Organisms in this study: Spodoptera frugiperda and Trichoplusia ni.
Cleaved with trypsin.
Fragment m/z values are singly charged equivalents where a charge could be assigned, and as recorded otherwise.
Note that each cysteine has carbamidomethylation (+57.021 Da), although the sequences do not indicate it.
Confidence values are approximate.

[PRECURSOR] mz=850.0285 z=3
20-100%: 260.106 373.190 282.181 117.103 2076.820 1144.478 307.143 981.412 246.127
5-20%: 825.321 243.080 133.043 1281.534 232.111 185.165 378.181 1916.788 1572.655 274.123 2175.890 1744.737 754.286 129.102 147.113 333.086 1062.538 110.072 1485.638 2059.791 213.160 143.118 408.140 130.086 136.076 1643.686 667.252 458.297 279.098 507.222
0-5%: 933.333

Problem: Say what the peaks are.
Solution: 147.113 is y1 +K | 307.143 is y2 +C | 378.181 is y3 +A | 507.222 is y4 +E | 667.252 is y5 +C | 754.286 is y6 +S | 825.321 is y7 +A | 981.412 is y9 +GV | 1144.478 is y10 +Y | 1281.534 is y11 +H | 1572.655 is y14 +SGF | 1643.686 is y15 +A | 1744.737 is y16 +T | 1916.788 is y18 +GD | 2076.820 is y19 +C | 2175.890 is y20 +V | 260.106 is b2 +VC | 373.190 is b3 +L | 129.102 is y1-H2O | 130.086 is y1-NH3 | 2059.791 is y19-NH3 | 232.111 is a2 | 185.165 is internal LV-CO | 213.160 is internal LV | 246.127 is internal CL-CO | 274.123 is internal CL | 333.086 is internal CGD | 110.072 is H immonium | 133.043 is C(cam) immonium | 136.076 is Y immonium

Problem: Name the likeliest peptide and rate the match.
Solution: VCLVCGDTASGFHYGVASCEACK (99%)

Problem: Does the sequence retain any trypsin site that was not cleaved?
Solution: No site was missed.

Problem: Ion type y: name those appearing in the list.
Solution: y1, y2, y3, y4, y5, y6, y7, y9, y10, y11, y14, y15, y16, y18, y19 and y20.

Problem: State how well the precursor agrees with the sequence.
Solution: The theoretical value, m/z 850.0290, yields a relative error of -0.6 ppm.

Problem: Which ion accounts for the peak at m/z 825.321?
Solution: Peak m/z 825.321 -> y7: the last 7 residues (ASCEACK), charge 1+.